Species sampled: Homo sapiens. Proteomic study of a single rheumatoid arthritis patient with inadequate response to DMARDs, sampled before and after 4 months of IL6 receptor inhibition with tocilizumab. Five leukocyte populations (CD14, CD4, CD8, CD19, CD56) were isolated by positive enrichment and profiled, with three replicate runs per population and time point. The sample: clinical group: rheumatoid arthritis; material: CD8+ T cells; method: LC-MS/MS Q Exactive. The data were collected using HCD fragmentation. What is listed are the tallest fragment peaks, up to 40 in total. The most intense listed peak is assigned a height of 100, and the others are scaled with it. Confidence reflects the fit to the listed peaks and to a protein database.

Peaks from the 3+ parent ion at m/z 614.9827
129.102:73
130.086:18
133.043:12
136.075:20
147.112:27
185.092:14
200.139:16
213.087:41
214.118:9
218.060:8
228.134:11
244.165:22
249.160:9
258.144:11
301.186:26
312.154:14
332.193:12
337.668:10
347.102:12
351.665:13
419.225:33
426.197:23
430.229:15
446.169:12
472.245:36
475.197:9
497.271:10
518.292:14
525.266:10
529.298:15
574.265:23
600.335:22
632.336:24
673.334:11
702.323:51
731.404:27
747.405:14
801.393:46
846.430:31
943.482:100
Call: NLKGC[Carbamidomethyl]EVVPDVNVSGQK
Chance of being right: 99%
Could also be: none
Modifications: carbamidomethylation on C5; Mass error: -2.3 ppm; Matched intensity: 78%; From protein: Fermitin family homolog 3 (FERMT3, Q86UX7); Protein positions: 403-419; Species: Homo sapiens
Fragment ions:
* 129.10 = y(1)-H2O
* 130.09 = y(1)-NH3
* 133.04 = C(cam) immonium
* 147.11 = y(1)
* 185.09 = PD-CO internal
* 200.14 = a(2)
* 213.09 = PD internal
* 214.12 = VN internal
* 218.06 = GC[Carbamidomethyl] internal
* 228.13 = b(2)
* 258.14 = y(2)-NH3
* 312.15 = VPD internal
* 332.19 = y(3)
* 347.10 = GC[Carbamidomethyl]E internal
* 351.67 = b(6)++
* 419.23 = y(4)
* 426.20 = PDVN internal
* 446.17 = GC[Carbamidomethyl]EV internal
* 472.25 = y(9)++
* 475.20 = KGC[Carbamidomethyl]E internal
* 518.29 = y(5)
* 525.27 = PDVNV internal
* 632.34 = y(6)
* 702.32 = b(6)
* 731.40 = y(7)
* 801.39 = b(7)
* 846.43 = y(8)
* 943.48 = y(9)